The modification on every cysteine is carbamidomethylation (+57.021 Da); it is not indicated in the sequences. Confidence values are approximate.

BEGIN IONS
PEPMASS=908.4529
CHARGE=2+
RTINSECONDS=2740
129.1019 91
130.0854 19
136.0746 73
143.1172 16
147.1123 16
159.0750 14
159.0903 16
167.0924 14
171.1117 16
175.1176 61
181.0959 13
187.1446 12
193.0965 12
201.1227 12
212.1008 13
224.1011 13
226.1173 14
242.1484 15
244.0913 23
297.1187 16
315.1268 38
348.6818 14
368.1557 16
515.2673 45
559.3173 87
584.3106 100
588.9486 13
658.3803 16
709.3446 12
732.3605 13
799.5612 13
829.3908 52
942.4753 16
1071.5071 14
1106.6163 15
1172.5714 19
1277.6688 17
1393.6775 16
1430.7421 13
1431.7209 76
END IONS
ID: QDAAPNNGNYIVPSLSR
Estimated probability: 0.90
Other contenders: none close
Modifications: none
Precursor mass error: +0.1 ppm
Matched intensity: 32%
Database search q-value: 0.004
Protein match: Uncharacterized protein (PTTT1_LOCUS55555, A0A8J9X804)
Taxon: Phaeodactylum tricornutum
Neutral mass: 1814.891 Da
Ions assigned: 559.3173 is y5, 136.0746 is Imm-Y, 175.1176 is y1, 315.1268 is b3, 244.0913 is b2, 658.3803 is y6, 368.1557 is b4-H2O, 297.1187 is b3-H2O, 1430.7421 is y13

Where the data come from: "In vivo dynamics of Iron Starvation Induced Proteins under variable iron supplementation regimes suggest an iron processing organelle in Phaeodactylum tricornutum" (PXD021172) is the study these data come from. The specimen is from Phaeodactylum tricornutum. Experimental condition: material: cells. For digestion, trypsin was used. Acquired on Q Exactive Plus.